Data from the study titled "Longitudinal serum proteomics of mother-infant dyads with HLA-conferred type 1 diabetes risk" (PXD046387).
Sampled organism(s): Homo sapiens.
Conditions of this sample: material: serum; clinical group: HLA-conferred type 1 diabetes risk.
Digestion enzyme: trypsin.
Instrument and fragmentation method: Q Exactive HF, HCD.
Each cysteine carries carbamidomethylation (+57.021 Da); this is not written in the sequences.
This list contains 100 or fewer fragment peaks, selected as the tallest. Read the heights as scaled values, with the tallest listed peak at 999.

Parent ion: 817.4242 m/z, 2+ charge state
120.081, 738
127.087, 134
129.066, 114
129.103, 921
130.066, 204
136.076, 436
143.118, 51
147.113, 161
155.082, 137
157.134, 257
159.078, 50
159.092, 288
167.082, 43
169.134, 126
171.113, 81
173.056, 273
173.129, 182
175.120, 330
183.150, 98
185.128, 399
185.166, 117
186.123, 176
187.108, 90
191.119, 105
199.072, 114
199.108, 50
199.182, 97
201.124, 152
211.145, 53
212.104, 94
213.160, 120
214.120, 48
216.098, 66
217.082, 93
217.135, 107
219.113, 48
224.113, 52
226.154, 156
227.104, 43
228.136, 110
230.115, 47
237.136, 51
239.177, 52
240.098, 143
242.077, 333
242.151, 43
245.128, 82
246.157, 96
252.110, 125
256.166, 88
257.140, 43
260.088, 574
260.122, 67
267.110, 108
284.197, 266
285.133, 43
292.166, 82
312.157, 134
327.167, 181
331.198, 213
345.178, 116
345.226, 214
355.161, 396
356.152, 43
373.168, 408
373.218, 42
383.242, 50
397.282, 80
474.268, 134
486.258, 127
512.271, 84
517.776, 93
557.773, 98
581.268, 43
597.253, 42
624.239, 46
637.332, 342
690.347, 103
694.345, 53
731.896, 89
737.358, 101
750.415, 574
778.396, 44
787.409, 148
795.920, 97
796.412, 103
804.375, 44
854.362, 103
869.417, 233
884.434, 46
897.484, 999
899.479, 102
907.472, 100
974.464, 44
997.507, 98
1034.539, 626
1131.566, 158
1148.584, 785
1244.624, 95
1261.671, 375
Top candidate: [Carbamyl]-ESLLNHFLYEVAR
Match confidence: 0.90
Mods: carbamylation on the N-terminus
Elemental formula: C74H112N20O22
Matched intensity: 51%
From protein: Afamin (AFM, P43652)
Location: 156-168
Taxon: Homo sapiens
Measured neutral mass: 1632.834 Da
Fragment ions: Imm-F (120.081); Imm-Y (136.076); internal VA-CO (143.118); internal VA (171.113); b1 (173.056); internal SL-CO (173.129); y1 (175.120); internal SL (201.124); internal NH-CO (224.113); internal LN (228.136); b2-H2O (242.077); y2 (246.157); internal NH (252.110); internal HF-CO (257.140); b2 (260.088); internal HF (285.133); a3 (345.178); y3 (345.226); b3-H2O (355.161); y4 (474.268); b4 (486.258); y8++ (517.776); y5 (637.332); b6 (737.358); y6 (750.415); b7 (884.434); y7 (897.484); b8 (997.507); y8 (1034.539); y9-NH3 (1131.566); y9 (1148.584); y10 (1261.671)